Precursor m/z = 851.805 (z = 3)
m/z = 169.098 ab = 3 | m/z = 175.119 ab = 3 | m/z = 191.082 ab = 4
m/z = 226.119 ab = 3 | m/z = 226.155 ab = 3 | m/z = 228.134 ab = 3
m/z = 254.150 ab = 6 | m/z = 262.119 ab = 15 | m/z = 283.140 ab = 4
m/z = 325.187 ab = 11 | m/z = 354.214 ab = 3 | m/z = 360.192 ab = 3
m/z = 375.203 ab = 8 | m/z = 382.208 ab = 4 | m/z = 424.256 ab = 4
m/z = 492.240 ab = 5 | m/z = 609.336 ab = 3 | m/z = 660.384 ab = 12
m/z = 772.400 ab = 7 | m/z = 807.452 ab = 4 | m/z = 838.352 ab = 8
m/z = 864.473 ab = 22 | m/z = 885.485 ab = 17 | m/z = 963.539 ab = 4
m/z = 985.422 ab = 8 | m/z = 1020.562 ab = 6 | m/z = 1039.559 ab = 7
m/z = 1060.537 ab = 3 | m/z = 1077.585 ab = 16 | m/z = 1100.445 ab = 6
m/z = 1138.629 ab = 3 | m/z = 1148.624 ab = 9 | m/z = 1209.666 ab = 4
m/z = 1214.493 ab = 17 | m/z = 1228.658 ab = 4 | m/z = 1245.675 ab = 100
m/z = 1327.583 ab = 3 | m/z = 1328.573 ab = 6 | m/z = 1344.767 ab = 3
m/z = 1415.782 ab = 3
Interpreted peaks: {"y1": 175.119, "y5": 660.384, "y6": 807.452, "y7": 864.473, "y8": 963.539, "y9": 1020.562, "y10": 1077.585, "y11": 1148.624, "y12": 1245.675, "y14": 1415.782, "b2": 228.134, "b7": 609.336, "b8": 772.400, "b9": 885.485, "b11": 1039.559, "b12": 1138.629, "b13": 1209.666, "y12-NH3": 1228.658, "int AP": 169.098, "int GAP": 226.119, "int PGV": 254.150, "int GGAP": 283.140, "int GAPV": 325.187, "int PVY": 360.192, "int PAGGV": 382.208, "int PGVAV": 424.256}
First choice: VQGGAPVYLPGVAVPAGGVGFPIFQR
Certainty: very high, 99%
Matched intensity: 74%
Residues the ladder does not order: V1-Q2, G3-V7, P10-G11, P22-Q25

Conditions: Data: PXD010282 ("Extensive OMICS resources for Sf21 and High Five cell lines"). The study covers Spodoptera frugiperda and Trichoplusia ni. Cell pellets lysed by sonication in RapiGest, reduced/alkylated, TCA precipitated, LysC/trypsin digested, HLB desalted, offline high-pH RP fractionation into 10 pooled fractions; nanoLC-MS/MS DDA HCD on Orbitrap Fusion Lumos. Enzymatic digestion was performed using trypsin. Fragment m/z values are singly charged equivalents where a charge could be assigned, and as recorded otherwise.